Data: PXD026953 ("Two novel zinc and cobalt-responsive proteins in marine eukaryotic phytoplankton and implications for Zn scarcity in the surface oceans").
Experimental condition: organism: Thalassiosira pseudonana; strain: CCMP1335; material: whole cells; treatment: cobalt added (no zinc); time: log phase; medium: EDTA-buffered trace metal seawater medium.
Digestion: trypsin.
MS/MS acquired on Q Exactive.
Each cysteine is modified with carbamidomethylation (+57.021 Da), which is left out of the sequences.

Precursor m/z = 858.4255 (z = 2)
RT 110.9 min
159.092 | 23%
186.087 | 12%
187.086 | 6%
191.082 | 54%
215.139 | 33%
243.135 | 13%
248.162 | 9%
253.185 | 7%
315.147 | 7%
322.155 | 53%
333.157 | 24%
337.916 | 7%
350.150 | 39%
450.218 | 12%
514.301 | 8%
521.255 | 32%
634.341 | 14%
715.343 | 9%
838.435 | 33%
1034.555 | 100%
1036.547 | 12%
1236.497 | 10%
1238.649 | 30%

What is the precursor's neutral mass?
The m/z less the proton mass (1.00728), all multiplied by 2, is 1714.836 Da.

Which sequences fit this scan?
YWQGFPVGFIASDTK, near certain

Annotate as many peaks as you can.
248.162	y2 +TK
450.218	y4 +SD
521.255	y5 +A
634.341	y6 +I
838.435	y8 +GF
1034.555	y10 +PV
1238.649	y12 +GF
350.150	b2 +YW
322.155	a2
186.087	int. QG
315.147	int. WQ
333.157	int. QGF
514.301	int. PVGFI
159.092	Imm-W

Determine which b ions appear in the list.
b2.